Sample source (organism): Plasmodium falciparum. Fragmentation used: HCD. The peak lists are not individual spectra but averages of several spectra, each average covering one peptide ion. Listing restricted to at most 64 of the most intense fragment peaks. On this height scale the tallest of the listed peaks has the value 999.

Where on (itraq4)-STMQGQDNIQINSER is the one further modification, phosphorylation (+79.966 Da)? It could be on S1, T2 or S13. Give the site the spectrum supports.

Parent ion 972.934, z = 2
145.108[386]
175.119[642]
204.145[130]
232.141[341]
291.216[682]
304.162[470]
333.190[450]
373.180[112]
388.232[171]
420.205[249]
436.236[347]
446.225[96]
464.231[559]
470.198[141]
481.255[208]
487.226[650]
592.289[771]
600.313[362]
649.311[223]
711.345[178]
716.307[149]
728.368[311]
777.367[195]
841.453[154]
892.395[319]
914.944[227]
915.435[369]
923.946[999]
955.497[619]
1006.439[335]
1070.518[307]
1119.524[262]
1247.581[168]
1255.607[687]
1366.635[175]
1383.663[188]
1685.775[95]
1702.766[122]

The site is S13: (itraq4)-STMQGQDNIQINS(ph)ER. On the basis of b2 at 333.190, b3 at 464.231 and b4 at 592.289, the site that fits is S13, not T2. Checked against b2 at 333.190, b3 at 464.231 and b4 at 592.289: S13 fits, no fit for S1.

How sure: 0.99
Explained peaks: 145.11 tag ion; 175.12 y1; 204.15 a1; 232.14 b1; 304.16 y2; 333.19 b2; 373.18 y3-H3PO4; 436.24 a3; 464.23 b3; 487.23 y4-H3PO4; 592.29 b4; 600.31 y5-H3PO4; 649.31 b5; 728.37 y6-H3PO4; 777.37 b6; 841.45 y7-H3PO4; 892.40 b7; 923.95 precursor-H3PO4^2; 955.50 y8-H3PO4; 1006.44 b8; 1070.52 y9-H3PO4; 1119.52 b9; 1247.58 b10; 1255.61 y11-H3PO4; 1383.66 y12-H3PO4